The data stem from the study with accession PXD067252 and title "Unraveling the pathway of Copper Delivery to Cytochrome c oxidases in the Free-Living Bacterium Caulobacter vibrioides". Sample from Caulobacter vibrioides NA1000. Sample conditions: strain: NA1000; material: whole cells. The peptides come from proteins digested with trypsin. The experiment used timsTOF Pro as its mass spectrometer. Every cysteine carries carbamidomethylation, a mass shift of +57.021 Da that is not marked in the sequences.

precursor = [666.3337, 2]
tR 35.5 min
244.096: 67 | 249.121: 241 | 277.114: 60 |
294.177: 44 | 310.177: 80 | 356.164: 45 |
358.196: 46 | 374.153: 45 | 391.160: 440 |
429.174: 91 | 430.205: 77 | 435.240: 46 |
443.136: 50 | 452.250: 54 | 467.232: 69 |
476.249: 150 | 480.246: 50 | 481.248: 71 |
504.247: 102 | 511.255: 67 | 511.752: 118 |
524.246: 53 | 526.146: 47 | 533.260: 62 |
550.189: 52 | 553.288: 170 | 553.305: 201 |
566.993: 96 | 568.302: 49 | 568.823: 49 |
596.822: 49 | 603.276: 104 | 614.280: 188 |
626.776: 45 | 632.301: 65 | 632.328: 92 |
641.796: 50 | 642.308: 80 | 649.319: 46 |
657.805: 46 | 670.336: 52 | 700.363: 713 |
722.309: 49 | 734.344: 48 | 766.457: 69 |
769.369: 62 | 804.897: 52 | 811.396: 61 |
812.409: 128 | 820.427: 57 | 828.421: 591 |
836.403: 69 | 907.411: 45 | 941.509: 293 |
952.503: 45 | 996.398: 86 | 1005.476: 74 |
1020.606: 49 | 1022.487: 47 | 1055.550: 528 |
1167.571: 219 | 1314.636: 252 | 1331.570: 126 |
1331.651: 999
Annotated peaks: {"p": 1331.651, "y_6": 700.363, "y_7": 828.421, "y_9": 1055.550, "b_3": 391.160, "y_8": 941.509, "a_2": 249.121, "y_10-NH3": 1167.571, "y_5": 553.305, "a_4": 476.249, "b_4": 504.247, "y_2": 310.177, "b_9-NH3": 1005.476, "b_5": 632.301, "y_7-NH3": 811.396, "b_2": 277.114, "y_4": 452.250, "b_9": 1022.487}
Assignment: FENLQFTAAYK - 0.99
Modified residues: none | Formula: C63H90N14O18 | Theoretical neutral mass: 1330.6558 Da | Intensity explained: 59% | From protein: L-threonine dehydratase catabolic TdcB (CCNA_03750, A0A0H3CE74) | Measured neutral mass: 1330.653 Da